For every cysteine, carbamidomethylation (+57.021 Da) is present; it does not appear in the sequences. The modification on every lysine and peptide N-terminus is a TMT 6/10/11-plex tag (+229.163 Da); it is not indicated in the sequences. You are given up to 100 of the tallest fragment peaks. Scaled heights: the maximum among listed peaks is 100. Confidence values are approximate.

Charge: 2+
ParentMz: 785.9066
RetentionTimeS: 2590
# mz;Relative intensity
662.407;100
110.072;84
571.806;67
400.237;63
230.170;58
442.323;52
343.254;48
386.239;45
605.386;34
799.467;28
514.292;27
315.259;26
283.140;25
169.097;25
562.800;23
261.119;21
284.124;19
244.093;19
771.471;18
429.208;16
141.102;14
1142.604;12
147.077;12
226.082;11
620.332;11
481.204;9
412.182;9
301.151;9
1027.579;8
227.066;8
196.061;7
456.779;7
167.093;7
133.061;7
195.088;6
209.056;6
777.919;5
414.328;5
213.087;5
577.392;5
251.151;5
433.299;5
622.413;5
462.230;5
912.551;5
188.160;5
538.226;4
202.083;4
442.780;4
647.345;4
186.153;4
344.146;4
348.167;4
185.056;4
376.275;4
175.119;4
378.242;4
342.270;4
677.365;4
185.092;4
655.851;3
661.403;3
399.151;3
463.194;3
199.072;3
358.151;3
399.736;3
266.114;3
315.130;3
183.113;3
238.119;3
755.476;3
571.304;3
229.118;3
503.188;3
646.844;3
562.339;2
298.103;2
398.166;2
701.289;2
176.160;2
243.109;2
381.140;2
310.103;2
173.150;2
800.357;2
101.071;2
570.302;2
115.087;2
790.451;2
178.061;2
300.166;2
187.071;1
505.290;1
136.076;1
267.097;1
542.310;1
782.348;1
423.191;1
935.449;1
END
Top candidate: IVYGHLDDPANQ
P(correct): 0.99
Modifications: only the fixed ones; Elemental formula: C67[13C]4H108N17[15N]O22; Share of listed intensity explained: 74%; Cleavages seen: 11 of 11; Protein: Aconitate hydratase, mitochondrial (Aco2, Q99KI0); Position in protein: 69-80
Identified fragments: b4 at 662.41, imm. H at 110.07, b8^2 at 571.81, tag ion at 230.17, b2 at 442.32, b1 at 343.25, b3 at 605.39, b5 at 799.47, b7^2 at 514.29, a1 at 315.26, PAN internal at 283.14, PA internal at 169.10, b8-H2O^2 at 562.80, y2 at 261.12, DPA internal at 284.12, y2-NH3 at 244.09, a5 at 771.47, y4 at 429.21, PA-CO internal at 141.10, b8 at 1142.60, y1 at 147.08, b9^2 at 620.33, HLDD internal at 481.20, y4-NH3 at 412.18, b7 at 1027.58, b6^2 at 456.78, GH-CO internal at 167.09, GH internal at 195.09, a2 at 414.33, DP internal at 213.09, a3 at 577.39, HL internal at 251.15, b6 at 912.55, LDD internal at 344.15, DP-CO internal at 185.09, b10^2 at 655.85, DDPA internal at 399.15, YGH internal at 358.15, y3-NH3 at 315.13, LD internal at 229.12, b10-H2O^2 at 646.84, DPAN internal at 398.17, y2-H2O at 243.11, imm. Q at 101.07, b7-H2O^2 at 505.29, imm. Y at 136.08

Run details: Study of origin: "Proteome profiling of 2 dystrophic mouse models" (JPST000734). The sample was obtained from Mus musculus. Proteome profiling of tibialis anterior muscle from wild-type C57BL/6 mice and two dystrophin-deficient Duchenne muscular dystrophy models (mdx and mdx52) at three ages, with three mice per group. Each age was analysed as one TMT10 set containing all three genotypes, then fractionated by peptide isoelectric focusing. Experimental condition: strain: C57BL/6 background; material: tibialis anterior muscle; health: mixed: healthy and Duchenne muscular dystrophy models; time: 16 weeks of age; multiplexed genotypes: wild type, mdx, mdx52 (3 mice each); fraction: IEF fraction 22. Protease for the digest: trypsin. Spectra were acquired by HCD fragmentation; the instrument was Q Exactive.